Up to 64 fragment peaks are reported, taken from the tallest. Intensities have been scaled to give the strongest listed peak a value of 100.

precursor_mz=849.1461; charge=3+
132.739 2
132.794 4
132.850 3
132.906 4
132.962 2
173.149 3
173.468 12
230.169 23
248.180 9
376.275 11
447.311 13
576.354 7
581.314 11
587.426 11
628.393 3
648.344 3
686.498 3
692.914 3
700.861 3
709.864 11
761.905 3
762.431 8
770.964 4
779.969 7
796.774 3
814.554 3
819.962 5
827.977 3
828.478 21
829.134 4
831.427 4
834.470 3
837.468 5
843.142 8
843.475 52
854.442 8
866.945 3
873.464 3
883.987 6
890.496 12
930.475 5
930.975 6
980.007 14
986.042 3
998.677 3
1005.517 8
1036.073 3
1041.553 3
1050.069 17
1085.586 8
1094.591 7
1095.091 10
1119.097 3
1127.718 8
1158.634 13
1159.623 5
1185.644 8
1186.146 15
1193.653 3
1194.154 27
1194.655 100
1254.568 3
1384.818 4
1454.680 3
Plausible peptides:
1. [TMT6plex]-K[TMT6plex]VQALEQERDQWEAK[TMT6plex] (99%)
Modified residues: a TMT 6/10/11-plex tag on the N-terminus, a TMT 6/10/11-plex tag on K1 and a TMT 6/10/11-plex tag on K15
Molecular formula: C104[13C]12H188N27[15N]3O33
Calculated mass: 2544.4269 Da
Precursor mass error: -4.1 ppm
Bond coverage: 13 of 14
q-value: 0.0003
From protein: Putative tropomyosin protein (CTHT_0027890, G0S7E8)
Residues: 122-136
Organism: Chaetomium thermophilum
Stretches of unproven order: A4-L5
Fragment assignments: y1 +K[TMT6plex] at 376.28, y2 +A at 447.31, y3 +E at 576.35, y4 +W at 762.43, y5 +Q at 890.50, y6 +D at 1005.52, y7^2+ +R at 581.31, y9^2+ +QE at 709.86, y13^2+ at 930.48, y14^2+ +V at 980.01, b1 +[TMT6plex]-K[TMT6plex] at 587.43, b2 +V at 686.50, b3 +Q at 814.55, b5 +AL at 998.68, b6 +E at 1127.72, b7^2+ +Q at 628.39, b8 +E at 1384.82, b8^2+ at 692.91, b9^2+ +R at 770.96, b10^2+ +D at 828.48, b13^2+ +QWE at 1050.07, b14^2+ +A at 1085.59, y5-17 at 873.46, y9-18^2+ at 700.86, b10-17^2+ at 819.96, b11-17^2+ at 883.99, b13-17^2+ at 1041.55, precursor-18^3+ at 843.14, precursor-17^3+ at 843.48, whole tag at 230.17, y13^2+ 13C at 930.98

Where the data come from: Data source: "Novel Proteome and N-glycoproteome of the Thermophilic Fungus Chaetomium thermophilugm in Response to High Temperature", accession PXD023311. Species of origin: Thermochaetoides thermophila. Sample conditions: strain: CGMCC 3.17990; material: mycelium; medium: CCM medium; time: 3 days growth; temperature: 30, 50 and 55 °C mixed in one TMT set; fraction: 17. The digesting enzyme was trypsin. The instrument in this experiment was Q Exactive Plus; ions were fragmented by HCD.